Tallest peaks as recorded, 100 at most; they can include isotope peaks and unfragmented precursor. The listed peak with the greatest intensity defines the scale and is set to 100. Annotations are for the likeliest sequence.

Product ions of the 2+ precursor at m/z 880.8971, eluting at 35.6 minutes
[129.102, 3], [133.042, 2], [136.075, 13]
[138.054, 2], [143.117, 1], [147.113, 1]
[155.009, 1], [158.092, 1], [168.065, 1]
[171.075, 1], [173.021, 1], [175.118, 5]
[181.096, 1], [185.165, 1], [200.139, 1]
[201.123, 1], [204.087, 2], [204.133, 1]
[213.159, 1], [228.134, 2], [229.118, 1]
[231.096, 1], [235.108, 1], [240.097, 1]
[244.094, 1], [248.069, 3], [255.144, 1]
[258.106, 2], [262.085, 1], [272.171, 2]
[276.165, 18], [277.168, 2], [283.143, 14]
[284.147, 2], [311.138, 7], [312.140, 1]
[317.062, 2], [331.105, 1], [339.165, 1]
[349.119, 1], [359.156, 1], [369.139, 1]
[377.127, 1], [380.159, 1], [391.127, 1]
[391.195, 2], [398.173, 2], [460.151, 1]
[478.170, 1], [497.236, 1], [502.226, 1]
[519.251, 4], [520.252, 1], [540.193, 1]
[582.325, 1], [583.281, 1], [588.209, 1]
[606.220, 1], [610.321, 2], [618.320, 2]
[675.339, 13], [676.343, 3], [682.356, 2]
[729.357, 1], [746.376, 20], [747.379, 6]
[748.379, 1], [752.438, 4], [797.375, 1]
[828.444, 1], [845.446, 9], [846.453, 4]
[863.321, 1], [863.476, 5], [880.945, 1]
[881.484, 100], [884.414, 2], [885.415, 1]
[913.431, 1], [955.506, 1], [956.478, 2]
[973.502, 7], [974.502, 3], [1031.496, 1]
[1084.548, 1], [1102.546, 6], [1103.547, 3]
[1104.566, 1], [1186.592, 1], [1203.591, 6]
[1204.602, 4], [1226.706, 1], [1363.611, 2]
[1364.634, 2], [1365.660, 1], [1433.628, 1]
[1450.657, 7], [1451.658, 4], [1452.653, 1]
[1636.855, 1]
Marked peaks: 175.118 -> y1 | 276.165 -> y2 | 391.195 -> y3 | 519.251 -> y4 | 618.320 -> y5 | 675.339 -> y6 | 746.376 -> y7 | 845.446 -> y8 | 973.502 -> y9 | 1102.546 -> y10 | 1203.591 -> y11 | 1363.611 -> y12 | 1450.657 -> y13 | 311.138 -> b2 | 398.173 -> b3 | 158.092 -> y1-NH3 | 502.226 -> y4-NH3 | 729.357 -> y7-NH3 | 956.478 -> y9-NH3 | 1433.628 -> y13-NH3 | 380.159 -> b3-H2O | 540.193 -> b4-H2O | 283.143 -> a2 | 200.139 -> internal QV-CO | 228.134 -> internal QV | 231.096 -> internal TE | 235.108 -> internal FS | 240.097 -> internal EQ-H2O | 244.094 -> internal QD | 248.069 -> internal SC(cam) | 258.106 -> internal EQ | 262.085 -> internal C(cam)T | 331.105 -> internal SC(cam)T-H2O | 349.119 -> internal SC(cam)T | 359.156 -> internal TEQ | 391.127 -> internal C(cam)TE | 133.042 -> imm C(cam) | 136.075 -> imm Y | 277.168 -> y2 M+1 | 284.147 -> a2 M+1 | 312.140 -> b2 M+1 | 520.252 -> y4 M+1 | 676.343 -> y6 M+1 | 747.379 -> y7 M+1 | 748.379 -> y7 M+2 | 846.453 -> y8 M+1 | 974.502 -> y9 M+1 | 1103.547 -> y10 M+1 | 1204.602 -> y11 M+1 | 1451.658 -> y13 M+1 | 1452.653 -> y13 M+2
Rank 1: YFSC(cam)TEQVAGVQDTR
Match confidence: 0.99
Not ruled out: -
Cleavages seen: 13 of 14; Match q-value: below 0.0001; Protein match: GTP cyclohydrolase II (PTTT1_LOCUS1315, A0A8J9T484); Species: Phaeodactylum tricornutum; Residues the ladder does not order: Y1-F2

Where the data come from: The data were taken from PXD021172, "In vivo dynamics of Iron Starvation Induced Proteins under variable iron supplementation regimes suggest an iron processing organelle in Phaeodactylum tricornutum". This sample is of Phaeodactylum tricornutum origin. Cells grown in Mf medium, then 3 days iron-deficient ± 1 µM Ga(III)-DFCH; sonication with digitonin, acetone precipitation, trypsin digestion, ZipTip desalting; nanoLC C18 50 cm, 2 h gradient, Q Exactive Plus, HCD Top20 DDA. Experimental condition: material: cells. The proteins underwent trypsin digestion. Spectra were acquired on Q Exactive Plus.